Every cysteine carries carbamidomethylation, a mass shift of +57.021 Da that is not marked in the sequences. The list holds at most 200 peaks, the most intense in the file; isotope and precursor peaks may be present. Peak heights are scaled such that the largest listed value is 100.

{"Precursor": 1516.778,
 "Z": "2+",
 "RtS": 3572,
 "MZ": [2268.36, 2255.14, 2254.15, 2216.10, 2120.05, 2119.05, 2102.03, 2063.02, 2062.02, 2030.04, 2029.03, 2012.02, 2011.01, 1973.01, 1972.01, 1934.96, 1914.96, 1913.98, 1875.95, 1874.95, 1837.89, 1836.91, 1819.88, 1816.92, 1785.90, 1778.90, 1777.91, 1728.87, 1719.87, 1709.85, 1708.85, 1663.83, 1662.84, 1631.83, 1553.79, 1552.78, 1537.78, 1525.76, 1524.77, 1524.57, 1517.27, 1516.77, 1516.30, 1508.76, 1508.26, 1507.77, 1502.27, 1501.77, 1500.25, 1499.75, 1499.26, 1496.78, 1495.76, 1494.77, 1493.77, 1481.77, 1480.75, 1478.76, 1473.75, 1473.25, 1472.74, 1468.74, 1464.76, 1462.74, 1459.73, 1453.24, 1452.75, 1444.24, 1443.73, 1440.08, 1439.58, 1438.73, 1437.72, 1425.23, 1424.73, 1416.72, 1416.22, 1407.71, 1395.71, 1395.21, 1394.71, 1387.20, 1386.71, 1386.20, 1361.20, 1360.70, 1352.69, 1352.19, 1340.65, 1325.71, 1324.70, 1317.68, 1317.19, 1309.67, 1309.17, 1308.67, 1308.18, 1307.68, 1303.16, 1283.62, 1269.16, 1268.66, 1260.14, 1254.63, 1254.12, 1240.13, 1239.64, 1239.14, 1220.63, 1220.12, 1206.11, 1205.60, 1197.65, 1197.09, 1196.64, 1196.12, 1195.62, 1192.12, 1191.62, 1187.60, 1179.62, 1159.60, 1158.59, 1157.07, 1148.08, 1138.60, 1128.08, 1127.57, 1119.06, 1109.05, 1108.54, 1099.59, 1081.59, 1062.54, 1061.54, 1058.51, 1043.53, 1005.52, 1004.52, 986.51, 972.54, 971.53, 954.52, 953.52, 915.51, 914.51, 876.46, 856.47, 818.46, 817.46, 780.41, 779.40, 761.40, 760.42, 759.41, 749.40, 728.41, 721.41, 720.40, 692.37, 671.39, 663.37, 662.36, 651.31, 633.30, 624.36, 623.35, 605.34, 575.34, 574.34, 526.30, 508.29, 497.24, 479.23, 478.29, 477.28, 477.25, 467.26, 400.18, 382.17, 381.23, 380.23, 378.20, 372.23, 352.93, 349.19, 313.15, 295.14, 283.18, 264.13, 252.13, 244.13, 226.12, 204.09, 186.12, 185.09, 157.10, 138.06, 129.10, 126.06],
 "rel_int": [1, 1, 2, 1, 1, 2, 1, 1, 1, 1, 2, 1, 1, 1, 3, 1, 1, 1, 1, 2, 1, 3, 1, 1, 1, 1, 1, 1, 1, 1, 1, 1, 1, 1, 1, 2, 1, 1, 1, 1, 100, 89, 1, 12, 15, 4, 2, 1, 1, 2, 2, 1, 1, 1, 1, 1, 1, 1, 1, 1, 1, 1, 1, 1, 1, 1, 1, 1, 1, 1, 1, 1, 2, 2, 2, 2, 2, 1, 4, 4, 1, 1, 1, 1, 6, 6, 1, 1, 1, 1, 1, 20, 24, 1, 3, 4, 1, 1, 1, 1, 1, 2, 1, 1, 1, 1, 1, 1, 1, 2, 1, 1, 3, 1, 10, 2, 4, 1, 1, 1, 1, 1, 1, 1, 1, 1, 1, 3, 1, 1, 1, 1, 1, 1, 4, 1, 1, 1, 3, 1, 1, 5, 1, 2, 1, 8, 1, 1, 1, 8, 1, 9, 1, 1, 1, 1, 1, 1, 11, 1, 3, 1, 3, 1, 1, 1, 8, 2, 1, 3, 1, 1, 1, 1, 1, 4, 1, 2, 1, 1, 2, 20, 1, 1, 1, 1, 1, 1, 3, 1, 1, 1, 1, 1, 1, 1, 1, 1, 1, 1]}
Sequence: SPQSPPGKPQGPPPQGGNQPQGPPPPPGKPQ
Posterior probability: 99%
Modified residues: none | Explained intensity: 90% | Bond coverage: 27 of 30 | From protein: Basic salivary proline-rich protein 1 (PRB1, P04280) | Taxon: Homo sapiens | Precursor neutral mass: 3031.541 Da | Stretches of unproven order: P14-Q15, G17-N18, P27-G28
Peak assignments: 244.13 -> y2, 372.23 -> y3, 526.30 -> y5, 623.35 -> y6, 720.40 -> y7, 817.46 -> y8, 914.51 -> y9, 971.53 -> y10, 1099.59 -> y11, 1196.64 -> y12, 1324.70 -> y13, 1495.76 -> y15, 1552.78 -> y16, 1777.91 -> y18, 1874.95 -> y19, 1972.01 -> y20, 986.51 -> y20^2+, 2029.03 -> y21, 2254.15 -> y23, 1127.57 -> y23^2+, 1191.62 -> y24^2+, 1220.12 -> y25^2+, 1268.66 -> y26^2+, 1317.19 -> y27^2+, 1360.70 -> y28^2+, 1424.73 -> y29^2+, 1473.25 -> y30^2+, 185.09 -> b2, 313.15 -> b3, 400.18 -> b4, 497.24 -> b5, 651.31 -> b7, 779.40 -> b8, 876.46 -> b9, 1004.52 -> b10, 1061.54 -> b11, 1158.59 -> b12, 1480.75 -> b15, 1537.78 -> b16, 1708.85 -> b18, 1836.91 -> b19, 2062.02 -> b21, 2119.05 -> b22, 2216.10 -> b23, 1108.54 -> b23^2+, 1157.07 -> b24^2+, 1205.60 -> b25^2+, 1254.12 -> b26^2+, 1395.21 -> b29^2+, 1443.73 -> b30^2+, 226.12 -> y2-18, 1179.62 -> y12-17, 1307.68 -> y13-17, 1119.06 -> y23-17^2+, 1260.14 -> y26-17^2+, 1308.67 -> y27-17^2+, 1352.19 -> y28-17^2+, 1416.22 -> y29-17^2+, 295.14 -> b3-18, 382.17 -> b4-18, 479.23 -> b5-18, 633.30 -> b7-18, 761.40 -> b8-18, 1043.53 -> b11-18, 1462.74 -> b15-18, 1819.88 -> b19-17, 2102.03 -> b22-17, 1148.08 -> b24-18^2+, 1197.09 -> b25-17^2+, 1386.20 -> b29-18^2+, 1386.71 -> b29-17^2+, 157.10 -> a2, 1507.77 -> precursor-18^2+, 1508.26 -> precursor-17^2+, 1516.77 -> precursor^2+, 186.12 -> int. GK, 252.13 -> int. PPG, 283.18 -> int. PGK, 349.19 -> int. GPPP, 380.23 -> int. PPGK, 477.25 -> int. PQGPP, 477.28 -> int. PPGKP, 508.29 -> int. PGKPQ, 574.34 -> int. PPPPGK, 605.34 -> int. PPGKPQ, 381.23 -> int. PPGK isotope, 478.29 -> int. PPGKP isotope, 575.34 -> int. PPPPGK isotope, 624.36 -> y6 isotope, 721.41 -> y7 isotope, 780.41 -> b8 isotope, 818.46 -> y8 isotope, 915.51 -> y9 isotope, 972.54 -> y10 isotope, 1005.52 -> b10 isotope, 1062.54 -> b11 isotope, 1109.05 -> b23^2+ isotope, 1128.08 -> y23^2+ isotope, 1159.60 -> b12 isotope, 1192.12 -> y24^2+ isotope, 1197.65 -> y12 isotope, 1206.11 -> b25^2+ isotope, 1220.63 -> y25^2+ isotope, 1254.63 -> b26^2+ isotope, 1269.16 -> y26^2+ isotope, 1309.17 -> y27-17^2+ isotope, 1309.67 -> y27-17^2+ 2nd isotope, 1317.68 -> y27^2+ isotope, 1325.71 -> y13 isotope, 1352.69 -> y28-17^2+ isotope, 1361.20 -> y28^2+ isotope, 1387.20 -> b29-17^2+ isotope, 1395.71 -> b29^2+ isotope, 1416.72 -> y29-17^2+ isotope, 1425.23 -> y29^2+ isotope, 1444.24 -> b30^2+ isotope, 1473.75 -> y30^2+ isotope, 1481.77 -> b15 isotope, 1508.76 -> precursor-17^2+ isotope, 1517.27 -> precursor^2+ isotope, 1553.79 -> y16 isotope, 1709.85 -> b18 isotope, 1778.90 -> y18 isotope, 1875.95 -> y19 isotope, 1973.01 -> y20 isotope, 2030.04 -> y21 isotope, 2063.02 -> b21 isotope, 2120.05 -> b22 isotope, 2255.14 -> y23 isotope

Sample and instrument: The sample derives from Homo sapiens. The fragmentation method was HCD.